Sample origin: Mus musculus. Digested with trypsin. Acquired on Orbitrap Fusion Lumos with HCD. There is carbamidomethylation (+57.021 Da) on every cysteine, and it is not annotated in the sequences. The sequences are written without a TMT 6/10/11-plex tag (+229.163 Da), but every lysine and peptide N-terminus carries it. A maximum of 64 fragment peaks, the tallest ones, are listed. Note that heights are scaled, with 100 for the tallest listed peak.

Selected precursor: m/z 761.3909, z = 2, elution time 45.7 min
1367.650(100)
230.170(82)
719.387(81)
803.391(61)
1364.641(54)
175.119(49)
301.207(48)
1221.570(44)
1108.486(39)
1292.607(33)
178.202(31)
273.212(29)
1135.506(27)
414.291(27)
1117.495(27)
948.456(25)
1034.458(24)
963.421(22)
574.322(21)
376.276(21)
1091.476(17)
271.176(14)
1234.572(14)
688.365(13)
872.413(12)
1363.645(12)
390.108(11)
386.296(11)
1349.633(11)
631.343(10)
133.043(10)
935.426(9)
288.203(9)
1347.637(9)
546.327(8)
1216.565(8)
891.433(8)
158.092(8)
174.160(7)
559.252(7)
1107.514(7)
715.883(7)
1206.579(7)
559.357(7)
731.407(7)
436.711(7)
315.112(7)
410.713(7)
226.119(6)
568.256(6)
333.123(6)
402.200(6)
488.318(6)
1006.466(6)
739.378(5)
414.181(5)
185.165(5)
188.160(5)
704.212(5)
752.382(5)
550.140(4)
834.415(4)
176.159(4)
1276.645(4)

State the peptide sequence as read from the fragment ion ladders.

The precursor ion at m/z 761.3909 carries charge 2+, so its neutral mass is 1520.767 Da.

The y ladder begins at 19.018 (water plus a proton) and is read from the C-terminus:
y1 175.119: +156.101 = R
y2 288.203: +113.084 = L/I
y4 488.318: +200.115 = a mass that would fit L/I + S, or T + V
y5 559.357: +71.039 = A
y6 719.387: +160.030 = C(+57.02)
y7 834.415: +115.028 = D
y8 891.433: +57.018 = G
y9 948.456: +57.023 = G
y10 1108.486: +160.030 = C(+57.02)
y11 1221.570: +113.084 = L/I
Delta mass, final y ion to intact peptide (MH+): 300.20 = A with the terminal +229.16

b series, read from the N-terminus, beginning at a proton (1.007):
b1 301.207: +300.200 = A with the terminal +229.16
b2 414.291: +113.084 = L/I
b3 574.322: +160.031 = C(+57.02)
b4 631.343: +57.021 = G
b5 688.365: +57.022 = G
b6 803.391: +115.026 = D
b7 963.421: +160.030 = C(+57.02)
b8 1034.458: +71.037 = A
b9 1135.506: +101.048 = T
b10 1234.572: +99.066 = V
Spacing between the final b ion and MH+ minus water: 269.19 = a mass that would fit L/I + R

Spectrum assigned to ALCGGDCATVLR (calc. 1520.764 Da). The steps do not tell L from I, so the letters chosen there are not shown by the ladders.

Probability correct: 99%
Peak annotations: y1 = 175.119, y2 = 288.203, y4 = 488.318, y5 = 559.357, y6 = 719.387, y7 = 834.415, y8 = 891.433, y9 = 948.456, y10 = 1108.486, y11 = 1221.570, b1 = 301.207, b2 = 414.291, b3 = 574.322, b4 = 631.343, b5 = 688.365, b6 = 803.391, b7 = 963.421, b8 = 1034.458, b9 = 1135.506, b10 = 1234.572, y1-NH3 = 158.092, y2-NH3 = 271.176, b9-H2O = 1117.495, b10-H2O = 1216.565, a1 = 273.212, a2 = 386.296, a3 = 546.327, a7 = 935.426, a8 = 1006.466, a9 = 1107.514, a10 = 1206.579, precursor-H2O^2 = 752.382, internal-CAT-H2O = 315.112, internal-CAT = 333.123, internal-CGGD = 390.108, immonium C(cam) = 133.043, tag ion = 230.170